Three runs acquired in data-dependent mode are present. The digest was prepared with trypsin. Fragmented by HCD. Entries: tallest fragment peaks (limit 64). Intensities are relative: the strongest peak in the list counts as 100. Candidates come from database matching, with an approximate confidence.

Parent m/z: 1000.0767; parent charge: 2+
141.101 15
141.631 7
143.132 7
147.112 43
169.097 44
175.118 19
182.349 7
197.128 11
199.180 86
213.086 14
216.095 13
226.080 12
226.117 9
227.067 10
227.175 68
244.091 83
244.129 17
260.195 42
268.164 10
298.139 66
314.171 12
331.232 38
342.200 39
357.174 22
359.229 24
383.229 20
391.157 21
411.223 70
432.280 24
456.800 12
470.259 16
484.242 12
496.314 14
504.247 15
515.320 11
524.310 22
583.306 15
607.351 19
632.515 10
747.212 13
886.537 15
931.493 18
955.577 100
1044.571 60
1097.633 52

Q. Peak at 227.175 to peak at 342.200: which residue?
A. Difference 115.025, in line with aspartate (D) (residue mass 115.027).

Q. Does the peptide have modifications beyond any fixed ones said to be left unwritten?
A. Nope.

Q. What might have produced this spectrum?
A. LLDQFADKIPAELLTALK (near certain)

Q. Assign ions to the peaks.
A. y(9) (955.58), a(2) (199.18), internal DQ (244.09), internal IPAE (411.22), b(2) (227.18), internal PAE (298.14), b(9) (1044.57), internal PA (169.10), y(1) (147.11), y(2) (260.20), b(3) (342.20), y(3) (331.23), y(4) (432.28), internal LDQ (357.17), internal DQF (391.16), b(8) (931.49), internal DK (244.13), b(4) (470.26), internal PA-CO (141.10), internal DQ-CO (216.10), internal AEL (314.17)

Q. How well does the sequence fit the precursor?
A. The calculated value is m/z 1000.0773, and the resulting error is -0.6 ppm.

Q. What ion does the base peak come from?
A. The peak at m/z 955.577 is the ion y(9), which here means the last 9 residues (PAELLTALK), charge 1+.